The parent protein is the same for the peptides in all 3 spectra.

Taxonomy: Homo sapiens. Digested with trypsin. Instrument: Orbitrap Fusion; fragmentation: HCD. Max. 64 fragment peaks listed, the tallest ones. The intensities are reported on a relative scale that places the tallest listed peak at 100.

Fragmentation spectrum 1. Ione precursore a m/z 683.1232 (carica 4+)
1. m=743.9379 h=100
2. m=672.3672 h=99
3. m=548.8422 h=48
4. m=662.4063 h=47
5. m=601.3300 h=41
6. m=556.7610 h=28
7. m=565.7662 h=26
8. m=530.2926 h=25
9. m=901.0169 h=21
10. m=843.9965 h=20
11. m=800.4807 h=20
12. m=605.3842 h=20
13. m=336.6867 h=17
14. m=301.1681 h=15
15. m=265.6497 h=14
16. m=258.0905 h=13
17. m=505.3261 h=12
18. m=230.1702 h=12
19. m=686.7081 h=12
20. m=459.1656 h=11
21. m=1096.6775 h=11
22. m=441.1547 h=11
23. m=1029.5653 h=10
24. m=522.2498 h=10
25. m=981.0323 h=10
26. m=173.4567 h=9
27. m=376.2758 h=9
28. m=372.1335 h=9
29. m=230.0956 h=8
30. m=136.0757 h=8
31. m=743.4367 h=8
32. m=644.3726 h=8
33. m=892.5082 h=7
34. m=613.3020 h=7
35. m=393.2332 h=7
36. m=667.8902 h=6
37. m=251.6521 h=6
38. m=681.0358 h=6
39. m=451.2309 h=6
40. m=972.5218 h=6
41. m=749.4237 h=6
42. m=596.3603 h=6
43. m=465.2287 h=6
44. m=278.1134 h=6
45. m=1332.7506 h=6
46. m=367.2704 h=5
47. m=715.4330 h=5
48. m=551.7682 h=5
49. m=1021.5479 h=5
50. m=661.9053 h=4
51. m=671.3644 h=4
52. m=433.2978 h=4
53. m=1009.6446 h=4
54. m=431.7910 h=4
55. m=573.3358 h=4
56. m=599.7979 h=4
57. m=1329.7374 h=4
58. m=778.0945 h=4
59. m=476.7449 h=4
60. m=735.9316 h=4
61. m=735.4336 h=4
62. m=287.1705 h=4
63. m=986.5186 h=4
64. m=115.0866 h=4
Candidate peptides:
* [+229.1629]-YHAAPC[+57.0215]NSIYNISFEK[+229.1629]K[+229.1629] - 0.99
Interpreted peaks: 136.0757 [immonium Y]; 230.0956 [int PC[+57.0215]-CO]; 230.1702 [tag ion]; 258.0905 [int PC[+57.0215]]; 265.6497 [b(2)++]; 278.1134 [int YN]; 301.1681 [b(3)++]; 336.6867 [b(4)++]; 367.2704 [y(2)++]; 372.1335 [int PC[+57.0215]N]; 376.2758 [y(1)+]; 393.2332 [b(1)+]; 431.7910 [y(3)++]; 459.1656 [int PC[+57.0215]NS]; 465.2287 [b(6)++]; 505.3261 [y(4)++]; 522.2498 [b(7)++]; 530.2926 [b(2)+]; 548.8422 [y(5)++]; 556.7610 [b(8)-H2O++]; 565.7662 [b(8)++]; 573.3358 [a(3)+]; 601.3300 [b(3)+]; 605.3842 [y(6)++]; 613.3020 [b(9)-H2O++]; 644.3726 [a(4)+]; 662.4063 [y(7)++]; 672.3672 [b(4)+]; 686.7081 [y(13)+++]; 743.9379 [y(8)++]; 800.4807 [y(9)++]; 843.9965 [y(10)++]; 892.5082 [y(11)-NH3++]; 901.0169 [y(11)++]; 972.5218 [y(12)-NH3++]; 981.0323 [y(12)++]; 1009.6446 [y(4)+]; 1029.5653 [y(13)++]; 1096.6775 [y(5)+]

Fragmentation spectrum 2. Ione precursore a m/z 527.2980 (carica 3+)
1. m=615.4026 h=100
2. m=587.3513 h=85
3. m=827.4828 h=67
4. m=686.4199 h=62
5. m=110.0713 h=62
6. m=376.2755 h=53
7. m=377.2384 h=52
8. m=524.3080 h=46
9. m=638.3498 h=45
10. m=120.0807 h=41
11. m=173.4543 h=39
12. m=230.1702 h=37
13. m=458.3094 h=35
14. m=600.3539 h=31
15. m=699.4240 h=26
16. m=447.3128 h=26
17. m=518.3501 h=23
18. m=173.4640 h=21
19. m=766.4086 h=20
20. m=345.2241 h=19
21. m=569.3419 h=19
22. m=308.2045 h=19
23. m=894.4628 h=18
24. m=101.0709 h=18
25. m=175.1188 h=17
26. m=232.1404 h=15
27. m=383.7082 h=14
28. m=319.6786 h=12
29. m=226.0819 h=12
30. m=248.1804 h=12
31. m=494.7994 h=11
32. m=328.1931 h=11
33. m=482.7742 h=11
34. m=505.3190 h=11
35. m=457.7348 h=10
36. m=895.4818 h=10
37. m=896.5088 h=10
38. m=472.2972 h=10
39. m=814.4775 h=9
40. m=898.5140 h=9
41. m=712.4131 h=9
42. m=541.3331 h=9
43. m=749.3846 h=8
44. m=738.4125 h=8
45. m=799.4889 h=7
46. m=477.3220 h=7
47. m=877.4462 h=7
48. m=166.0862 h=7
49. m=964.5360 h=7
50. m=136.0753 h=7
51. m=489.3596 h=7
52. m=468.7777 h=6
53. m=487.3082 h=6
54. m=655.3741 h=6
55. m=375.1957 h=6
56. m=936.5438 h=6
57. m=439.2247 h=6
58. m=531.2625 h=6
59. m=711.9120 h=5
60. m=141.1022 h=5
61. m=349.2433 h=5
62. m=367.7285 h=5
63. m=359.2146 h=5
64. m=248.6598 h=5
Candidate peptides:
* [+229.1629]-FFNQQVEILGR - 0.99
Interpreted peaks: 101.0709 [immonium Q]; 120.0807 [immonium F]; 175.1188 [y(1)+]; 230.1702 [tag ion]; 232.1404 [y(2)+]; 345.2241 [y(3)+]; 349.2433 [a(1)+]; 377.2384 [b(1)+]; 458.3094 [y(4)+]; 524.3080 [b(2)+]; 569.3419 [y(5)-H2O+]; 587.3513 [y(5)+]; 638.3498 [b(3)+]; 686.4199 [y(6)+]; 738.4125 [a(4)+]; 749.3846 [b(4)-NH3+]; 766.4086 [b(4)+]; 814.4775 [y(7)+]; 877.4462 [b(5)-NH3+]; 894.4628 [b(5)+]

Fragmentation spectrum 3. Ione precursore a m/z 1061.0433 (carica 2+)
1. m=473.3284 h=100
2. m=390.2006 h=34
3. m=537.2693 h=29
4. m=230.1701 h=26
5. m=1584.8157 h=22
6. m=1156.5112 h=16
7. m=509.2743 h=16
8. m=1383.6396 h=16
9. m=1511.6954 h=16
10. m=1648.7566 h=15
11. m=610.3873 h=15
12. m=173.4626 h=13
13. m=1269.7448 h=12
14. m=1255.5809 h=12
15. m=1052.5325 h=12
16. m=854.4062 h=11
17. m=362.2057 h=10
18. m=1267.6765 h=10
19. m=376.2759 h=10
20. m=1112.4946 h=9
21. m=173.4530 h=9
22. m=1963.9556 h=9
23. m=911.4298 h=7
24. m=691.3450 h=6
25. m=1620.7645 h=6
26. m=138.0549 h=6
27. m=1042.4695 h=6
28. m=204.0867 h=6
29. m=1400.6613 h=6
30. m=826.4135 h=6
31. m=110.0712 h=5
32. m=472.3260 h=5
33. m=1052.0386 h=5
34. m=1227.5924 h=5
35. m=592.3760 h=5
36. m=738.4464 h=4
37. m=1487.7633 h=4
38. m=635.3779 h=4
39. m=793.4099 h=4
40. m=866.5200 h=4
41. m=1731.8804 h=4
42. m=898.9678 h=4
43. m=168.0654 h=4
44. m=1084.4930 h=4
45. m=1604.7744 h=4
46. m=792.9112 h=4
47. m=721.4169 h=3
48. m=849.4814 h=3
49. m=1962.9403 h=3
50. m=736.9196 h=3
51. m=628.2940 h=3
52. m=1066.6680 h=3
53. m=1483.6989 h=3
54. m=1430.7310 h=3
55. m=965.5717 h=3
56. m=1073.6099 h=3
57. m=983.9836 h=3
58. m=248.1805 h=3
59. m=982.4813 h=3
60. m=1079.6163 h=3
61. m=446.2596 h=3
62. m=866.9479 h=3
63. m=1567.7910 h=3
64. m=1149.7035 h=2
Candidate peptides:
* [+229.1629]-C[+57.0215]FPGYGMNVQQHPK[+229.1629] - 0.99
Interpreted peaks: 110.0712 [immonium H]; 230.1701 [tag ion]; 362.2057 [a(1)+]; 376.2759 [y(1)+]; 390.2006 [b(1)+]; 473.3284 [y(2)+]; 509.2743 [a(2)+]; 537.2693 [b(2)+]; 592.3760 [y(3)-H2O+]; 610.3873 [y(3)+]; 691.3450 [b(4)+]; 721.4169 [y(4)-NH3+]; 738.4464 [y(4)+]; 792.9112 [y(12)++]; 793.4099 [y(12)++ M+1]; 826.4135 [a(5)+]; 849.4814 [y(5)-NH3+]; 854.4062 [b(5)+]; 911.4298 [b(6)+]; 965.5717 [y(6)+]; 1042.4695 [b(7)+]; 1052.0386 [precursor-H2O++]; 1052.5325 [precursor-NH3++]; 1079.6163 [y(7)+]; 1156.5112 [b(8)+]; 1227.5924 [a(9)+]; 1255.5809 [b(9)+]; 1267.6765 [y(9)+]; 1383.6396 [b(10)+]; 1430.7310 [y(10)+]; 1483.6989 [a(11)+]; 1487.7633 [y(11)+]; 1511.6954 [b(11)+]; 1567.7910 [y(12)-NH3+]; 1584.8157 [y(12)+]; 1620.7645 [a(12)+]; 1648.7566 [b(12)+]; 1731.8804 [y(13)+]

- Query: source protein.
  Zona pellucida-binding protein 1 (ZPBP, Q9BS86).

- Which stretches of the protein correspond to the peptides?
  YHAAPCNSIYNISFEKK (177-193), FFNQQVEILGR (269-279), CFPGYGMNVQQHPK (302-315).

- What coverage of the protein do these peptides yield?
  Sequence coverage is 12% (42 of 351 residues).